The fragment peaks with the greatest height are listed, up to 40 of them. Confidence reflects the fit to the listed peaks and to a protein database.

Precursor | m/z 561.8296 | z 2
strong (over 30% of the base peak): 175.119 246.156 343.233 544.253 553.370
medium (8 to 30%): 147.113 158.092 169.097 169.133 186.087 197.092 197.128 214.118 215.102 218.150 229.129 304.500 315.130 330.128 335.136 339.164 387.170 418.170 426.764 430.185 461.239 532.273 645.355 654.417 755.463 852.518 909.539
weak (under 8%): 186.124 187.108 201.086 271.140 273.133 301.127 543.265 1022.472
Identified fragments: 147.113 [y1+ +K], 343.233 [y3+ +PV], 553.370 [y5+ +PI], 654.417 [y6+ +T], 755.463 [y7+ +T], 852.518 [y8+ +P], 426.764 [y8++], 909.539 [y9+ +G], 214.118 [b2+ +VN], 271.140 [b3+ +G], 197.092 [b2-NH3+], 186.124 [a2+], 169.133 [int(PV-CO)], 197.128 [int(PV)]
Peptide: VNGPTTPIPVK (0.99)
Mods: none
Formula: C51H87N13O15
Calculated mass: 1121.6445 Da
Bonds covered: 7 of 10
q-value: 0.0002
From protein: Pyruvate carboxylase, mitochondrial (PC, P11498)
Position in protein: 509-519
Species: Homo sapiens
Precursor neutral mass: 1121.645 Da
Termini: one end was not made by the enzyme
Residues whose order the peaks leave open: V1-N2, P7-I8, P9-V10

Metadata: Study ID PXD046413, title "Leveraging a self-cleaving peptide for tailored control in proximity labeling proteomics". The sample analysed here came from Homo sapiens. Digestion of the proteins employed trypsin. The mass spectrometer used for acquisition was Q Exactive HF. Where isotope peaks gave a fragment's charge, it was converted to its singly charged m/z.